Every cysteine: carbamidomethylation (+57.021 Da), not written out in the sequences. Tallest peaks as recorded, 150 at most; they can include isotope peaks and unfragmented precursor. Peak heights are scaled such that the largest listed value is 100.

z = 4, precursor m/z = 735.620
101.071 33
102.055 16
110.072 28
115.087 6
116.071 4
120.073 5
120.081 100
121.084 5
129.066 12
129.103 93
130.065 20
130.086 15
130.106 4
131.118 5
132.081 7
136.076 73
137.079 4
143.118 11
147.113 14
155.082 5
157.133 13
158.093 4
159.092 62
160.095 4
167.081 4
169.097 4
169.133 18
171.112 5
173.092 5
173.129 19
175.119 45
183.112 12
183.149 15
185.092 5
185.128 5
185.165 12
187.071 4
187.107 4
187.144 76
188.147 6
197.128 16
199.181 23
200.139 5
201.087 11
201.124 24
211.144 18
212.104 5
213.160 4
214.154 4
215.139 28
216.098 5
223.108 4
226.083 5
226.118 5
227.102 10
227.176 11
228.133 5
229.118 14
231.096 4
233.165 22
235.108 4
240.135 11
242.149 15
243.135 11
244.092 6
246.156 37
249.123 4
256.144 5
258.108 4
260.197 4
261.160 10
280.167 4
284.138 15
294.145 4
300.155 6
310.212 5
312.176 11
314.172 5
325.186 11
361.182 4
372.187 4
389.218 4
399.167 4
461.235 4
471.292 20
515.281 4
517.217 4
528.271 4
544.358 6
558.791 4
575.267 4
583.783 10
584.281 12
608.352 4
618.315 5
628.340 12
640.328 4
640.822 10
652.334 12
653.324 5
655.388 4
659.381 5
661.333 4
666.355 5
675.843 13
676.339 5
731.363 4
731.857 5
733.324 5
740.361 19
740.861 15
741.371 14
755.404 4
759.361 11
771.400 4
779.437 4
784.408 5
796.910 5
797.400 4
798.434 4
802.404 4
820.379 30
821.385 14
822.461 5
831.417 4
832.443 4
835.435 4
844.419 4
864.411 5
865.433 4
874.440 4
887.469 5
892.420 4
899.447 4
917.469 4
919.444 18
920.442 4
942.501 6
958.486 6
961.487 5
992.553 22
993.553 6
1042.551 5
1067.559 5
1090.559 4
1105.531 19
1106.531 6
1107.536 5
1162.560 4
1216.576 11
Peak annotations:
m/z 175.12: y1
m/z 246.16: y2
m/z 361.18: y3
m/z 618.32: y5
m/z 820.38: y7
m/z 919.44: y8
m/z 1105.53: y9
m/z 887.47: y15²⁺
m/z 173.09: b3²⁺
m/z 515.28: b5
m/z 652.33: b6
m/z 583.78: b10²⁺
m/z 640.33: b11²⁺
m/z 675.84: b12²⁺
m/z 740.36: b13²⁺
m/z 796.91: b14²⁺
m/z 158.09: y1-NH3
m/z 1216.58: y10-H2O
m/z 240.14: b2-H2O
m/z 575.27: b10-NH3²⁺
m/z 731.86: b13-NH3²⁺
m/z 731.36: precursor-NH3⁴⁺
m/z 314.17: IAE internal
m/z 101.07: immonium Q
m/z 102.06: immonium E
m/z 110.07: immonium H
m/z 159.09: immonium W
m/z 160.10: immonium W iso1
m/z 584.28: b10²⁺ iso1
m/z 676.34: b12²⁺ iso1
m/z 740.86: b13²⁺ iso1
m/z 821.39: y7 iso1
m/z 920.44: y8 iso1
m/z 1106.53: y9 iso1
m/z 1107.54: y9 iso2
Proposed peptide: KESVAHWEAQIAEIIQ(+0.98)WVSDEKDAR 0.80; alternatively KESVAHWEAQIAEIIQWVSDEKDAR isolated at M+1 0.20
The extra dalton could be deamidation or an isotope peak.
From protein: Serine/threonine-protein kinase MRCK beta (CDC42BPB, Q9Y5S2)
Protein positions: 808-832
Neutral mass: 2938.451 Da

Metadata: Sample origin: Homo sapiens. Digestion: trypsin. The fragmentation method was HCD.